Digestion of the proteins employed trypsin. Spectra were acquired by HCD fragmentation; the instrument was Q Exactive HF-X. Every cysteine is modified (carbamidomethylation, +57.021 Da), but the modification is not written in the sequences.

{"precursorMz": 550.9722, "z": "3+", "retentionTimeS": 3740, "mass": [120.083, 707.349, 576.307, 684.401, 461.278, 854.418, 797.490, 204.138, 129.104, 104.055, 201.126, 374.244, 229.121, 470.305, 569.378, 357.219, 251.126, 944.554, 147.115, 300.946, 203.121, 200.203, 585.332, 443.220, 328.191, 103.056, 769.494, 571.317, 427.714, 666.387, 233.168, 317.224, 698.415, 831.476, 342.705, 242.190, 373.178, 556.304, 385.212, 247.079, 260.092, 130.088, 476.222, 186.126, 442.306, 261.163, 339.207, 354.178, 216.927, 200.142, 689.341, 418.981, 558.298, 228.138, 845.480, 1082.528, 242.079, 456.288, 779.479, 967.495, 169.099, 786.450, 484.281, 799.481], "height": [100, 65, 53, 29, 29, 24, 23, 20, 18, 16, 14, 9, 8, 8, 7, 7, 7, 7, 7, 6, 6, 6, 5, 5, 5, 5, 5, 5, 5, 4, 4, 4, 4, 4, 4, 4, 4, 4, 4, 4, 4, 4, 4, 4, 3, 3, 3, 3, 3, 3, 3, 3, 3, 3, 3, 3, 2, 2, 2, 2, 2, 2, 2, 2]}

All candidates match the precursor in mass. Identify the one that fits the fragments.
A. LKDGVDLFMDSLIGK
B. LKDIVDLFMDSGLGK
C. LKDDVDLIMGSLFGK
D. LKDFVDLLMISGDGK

The peptide is LKDIVDLFMDSGLGK (B).

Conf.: confident, 99%
Ions assigned: 104.06: imm M | 120.08: imm F | 129.10: y1-H2O | 130.09: y1-NH3 | 147.12: y1 | 186.13: y2-H2O | 201.13: DI-CO internal | 204.14: y2 | 228.14: GLG internal | 229.12: DI internal | 233.17: LF-CO internal | 242.08: DSG-H2O internal | 242.19: b2 | 247.08: MD internal | 260.09: DSG internal | 261.16: LF internal | 317.22: y3 | 328.19: DIV internal | 339.21: b3-H2O | 342.71: b6^2+ | 354.18: y7^2+ | 357.22: b3 | 373.18: DSGL internal | 374.24: y4 | 427.71: y8^2+ | 442.31: a4 | 443.22: DIVD internal | 456.29: KDIV internal | 461.28: y5 | 470.31: b4 | 558.30: y6-H2O | 569.38: b5 | 576.31: y6 | 666.39: b6-H2O | 684.40: b6 | 689.34: y7-H2O | 707.35: y7 | 769.49: a7 | 779.48: b7-H2O | 797.49: b7 | 854.42: y8 | 944.55: b8 | 967.50: y9 | 1082.53: y10